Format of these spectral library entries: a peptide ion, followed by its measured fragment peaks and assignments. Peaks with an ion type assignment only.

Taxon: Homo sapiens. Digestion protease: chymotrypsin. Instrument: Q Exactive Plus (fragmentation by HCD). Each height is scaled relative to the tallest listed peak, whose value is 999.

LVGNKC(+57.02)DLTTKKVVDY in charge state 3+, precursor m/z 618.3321
136.076 | 219 Y immonium
182.081 | 260 y_1+
185.164 | 999 a_2+
213.159 | 254 b_2+
215.103 | 40 int. VD
270.181 | 28 b_3+
279.098 | 38 y_2-H2O+
297.108 | 216 y_2+
426.747 | 36 y_7++
460.198 | 30 int. GNKC(+57.02)
477.269 | 52 y_8++
533.808 | 79 y_9++
547.615 | 85 y_14+++
580.637 | 137 y_15+++
612.656 | 67 precursor-NH3+++
623.335 | 203 y_5+
662.324 | 29 y_11-H2O++
679.874 | 47 b_12++
720.404 | 36 b_13-H2O++
729.418 | 68 b_13++
735.386 | 64 y_12++
751.440 | 45 y_6+
778.948 | 67 b_14++
779.445 | 88 b_14++ isotope
787.375 | 154 b_7+
792.411 | 35 y_13++
811.913 | 96 y_14-H2O++
820.917 | 611 y_14++
836.458 | 41 b_15++
852.483 | 94 y_7+
870.451 | 108 y_15++
900.461 | 43 b_8+
953.527 | 58 y_8+
1341.660 | 39 y_11+
P(correct): 99%

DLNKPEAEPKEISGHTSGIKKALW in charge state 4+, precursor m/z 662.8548
102.055 | 72 E immonium
110.071 | 356 H immonium
159.091 | 141 W immonium
199.107 | 66 int. PE-CO
201.123 | 999 a_2+
205.097 | 427 y_1+
209.091 | 150 int. PE-H2O
226.154 | 258 int. KP
227.102 | 102 int. PE
229.118 | 345 b_2+
243.145 | 300 int. NK
298.139 | 95 int. PEA
318.180 | 167 y_2+
343.161 | 127 b_3+
355.196 | 57 int. KPE
427.181 | 147 int. PEAE
454.228 | 63 b_4-NH3+
502.299 | 189 y_9++
517.314 | 107 y_4+
549.276 | 130 b_15+++
582.956 | 64 b_16+++
584.664 | 426 y_16+++
605.824 | 88 y_22++++
606.077 | 109 y_22++++ isotope
612.333 | 205 int. PKEISG
626.313 | 58 b_11++
634.098 | 75 y_23++++
634.353 | 83 y_23++++ isotope
642.856 | 96 y_12++
645.398 | 68 y_5+
651.359 | 128 y_18+++
658.354 | 404 precursor-H2O++++
658.599 | 568 precursor-NH3++++
658.852 | 530 precursor-NH3++++ isotope
697.351 | 121 b_6+
699.388 | 136 y_13++
726.722 | 553 y_20+++
763.912 | 172 y_14++
764.418 | 185 y_14++ isotope
768.391 | 108 b_7+
769.418 | 126 y_21+++
807.439 | 121 y_22+++
823.405 | 57 b_15++
827.969 | 78 y_15++
876.490 | 237 y_16++
897.428 | 339 b_8+
902.545 | 177 y_8+
1003.598 | 133 y_9+
1080.581 | 63 y_20-H2O++
1089.581 | 157 y_20++
P(correct): 99%